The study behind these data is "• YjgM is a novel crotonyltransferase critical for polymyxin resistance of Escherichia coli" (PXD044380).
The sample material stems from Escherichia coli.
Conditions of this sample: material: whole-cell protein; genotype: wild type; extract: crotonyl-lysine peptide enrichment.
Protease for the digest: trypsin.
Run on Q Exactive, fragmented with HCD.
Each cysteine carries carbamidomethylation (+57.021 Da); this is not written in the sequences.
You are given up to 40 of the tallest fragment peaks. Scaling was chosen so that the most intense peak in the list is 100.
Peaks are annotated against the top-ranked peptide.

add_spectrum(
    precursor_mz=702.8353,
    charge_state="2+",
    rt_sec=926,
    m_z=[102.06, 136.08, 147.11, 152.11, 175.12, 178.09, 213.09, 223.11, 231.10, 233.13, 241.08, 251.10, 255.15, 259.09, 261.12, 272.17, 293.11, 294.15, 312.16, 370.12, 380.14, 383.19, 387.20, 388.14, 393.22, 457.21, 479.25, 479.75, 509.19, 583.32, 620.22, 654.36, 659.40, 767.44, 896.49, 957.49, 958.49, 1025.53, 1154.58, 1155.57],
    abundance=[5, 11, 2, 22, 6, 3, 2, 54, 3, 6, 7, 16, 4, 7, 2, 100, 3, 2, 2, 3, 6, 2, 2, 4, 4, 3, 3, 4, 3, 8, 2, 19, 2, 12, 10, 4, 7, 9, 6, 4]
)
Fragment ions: 102.06 (imm(E)); 136.08 (imm(Y)); 175.12 (y1); 213.09 (internal DP); 223.11 (a2); 231.10 (internal EE-CO); 241.08 (internal EE-H2O); 251.10 (b2); 255.15 (y2-NH3); 259.09 (internal EE); 272.17 (y2); 293.11 (internal YE); 312.16 (internal K(cr)D); 370.12 (internal EEE-H2O); 380.14 (b3); 383.19 (internal AK(cr)D); 387.20 (y3); 388.14 (internal EEE); 509.19 (b4); 583.32 (y4); 620.22 (b5-H2O); 654.36 (y5); 767.44 (y6); 896.49 (y7); 1025.53 (y8); 1154.58 (y9)
Best hit: SYEEELAK(cr)DPR
How sure: 0.99
Other possibilities: none
Modified residues: crotonylation on K8 | Precursor mass error: -0.6 ppm | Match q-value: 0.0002 | Protein: Maltose/maltodextrin-binding periplasmic protein (malE, P0AEY0) | Precursor neutral mass: 1403.656 Da